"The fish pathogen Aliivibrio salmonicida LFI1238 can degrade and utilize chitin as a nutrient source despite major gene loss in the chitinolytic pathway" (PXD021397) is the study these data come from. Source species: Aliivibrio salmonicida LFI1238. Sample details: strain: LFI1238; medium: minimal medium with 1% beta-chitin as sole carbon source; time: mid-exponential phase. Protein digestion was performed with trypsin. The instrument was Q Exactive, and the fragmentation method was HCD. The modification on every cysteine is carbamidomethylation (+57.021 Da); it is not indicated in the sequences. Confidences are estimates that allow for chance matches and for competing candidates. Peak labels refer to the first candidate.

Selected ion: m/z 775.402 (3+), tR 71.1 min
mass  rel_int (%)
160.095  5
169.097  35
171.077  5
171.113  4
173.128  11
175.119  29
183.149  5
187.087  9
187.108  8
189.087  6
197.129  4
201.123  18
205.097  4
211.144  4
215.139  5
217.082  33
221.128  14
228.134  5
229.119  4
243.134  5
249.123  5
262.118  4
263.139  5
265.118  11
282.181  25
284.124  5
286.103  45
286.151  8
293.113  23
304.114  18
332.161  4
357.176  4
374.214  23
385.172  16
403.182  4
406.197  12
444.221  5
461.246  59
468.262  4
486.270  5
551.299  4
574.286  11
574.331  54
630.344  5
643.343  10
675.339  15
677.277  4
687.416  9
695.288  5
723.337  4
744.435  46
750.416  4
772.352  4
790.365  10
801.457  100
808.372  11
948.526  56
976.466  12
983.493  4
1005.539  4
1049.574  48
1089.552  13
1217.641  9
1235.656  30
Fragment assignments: 175.12 is y1, 374.21 is y3, 461.25 is y4, 574.33 is y5, 687.42 is y6, 744.44 is y7, 801.46 is y8, 948.53 is y9, 1049.57 is y10, 1235.66 is y11, 217.08 is b2, 304.11 is b3, 403.18 is b4, 695.29 is b6, 808.37 is b7, 976.47 is b9, 1089.55 is b10, 286.15 is y2-NH3, 444.22 is y4-NH3, 1217.64 is y11-H2O, 286.10 is b3-H2O, 385.17 is b4-H2O, 677.28 is b6-H2O, 790.37 is b7-H2O, 189.09 is a2, 169.10 is PA internal, 171.11 is GL internal, 173.13 is IS-CO internal, 183.15 is LP-CO internal, 187.11 is SV internal, 201.12 is IS internal, 205.10 is FG internal, 211.14 is LP internal, 215.14 is EL-CO internal, 221.13 is TF-CO internal, 228.13 is GGL internal, 243.13 is EL internal, 249.12 is TF internal, 262.12 is FGG internal, 263.14 is VY internal, 265.12 is YE-CO internal, 282.18 is LPA internal, 293.11 is YE internal, 406.20 is YEL internal, 468.26 is PAIW internal
Proposed peptides: {"TDSVYELPAIWTFGGLISAQR": 0.99}
Calculated mass: 2323.1848 Da; Intensity explained: 88%; Bond coverage: 16 of 20; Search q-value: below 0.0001; From protein: Ferrichrome-binding periplasmic protein (VSAL_II0151, B6EQD3); Order not shown by the fragments: T1-D2, Y5-E6, P8-A9, A19-Q20